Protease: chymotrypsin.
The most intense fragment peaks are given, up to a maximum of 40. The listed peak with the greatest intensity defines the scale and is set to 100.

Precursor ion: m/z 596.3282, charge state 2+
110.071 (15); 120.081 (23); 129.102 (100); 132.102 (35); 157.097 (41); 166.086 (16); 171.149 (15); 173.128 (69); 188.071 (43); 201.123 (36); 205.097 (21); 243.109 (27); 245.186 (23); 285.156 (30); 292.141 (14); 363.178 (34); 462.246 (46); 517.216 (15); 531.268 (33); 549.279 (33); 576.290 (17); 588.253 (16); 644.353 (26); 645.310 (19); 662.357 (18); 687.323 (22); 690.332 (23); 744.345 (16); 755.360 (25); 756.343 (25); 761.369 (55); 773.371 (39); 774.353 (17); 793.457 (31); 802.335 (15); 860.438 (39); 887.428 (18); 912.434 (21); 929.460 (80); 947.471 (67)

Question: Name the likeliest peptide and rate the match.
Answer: GVQNPGHAVSIL (prob. 99%)

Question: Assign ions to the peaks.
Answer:
  129.102 a2
  929.460 b10-18
  173.128 int(SI-28)
  947.471 b10
  761.369 b8
  462.246 int(PGHAV)
  157.097 b2
  860.438 b9
  201.123 int(SI)
  132.102 y1
  363.178 int(PGHA)
  549.279 int(PGHAVS)
  793.457 y8
  285.156 b3
  243.109 int(QN)
  245.186 y2
  690.332 b7
  744.345 b8-17
  110.071 Imm-H
  292.141 int(PGH)

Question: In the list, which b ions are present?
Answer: b2, b3, b7, b8, b9 and b10.

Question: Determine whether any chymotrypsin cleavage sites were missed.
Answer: Missed cleavages: none.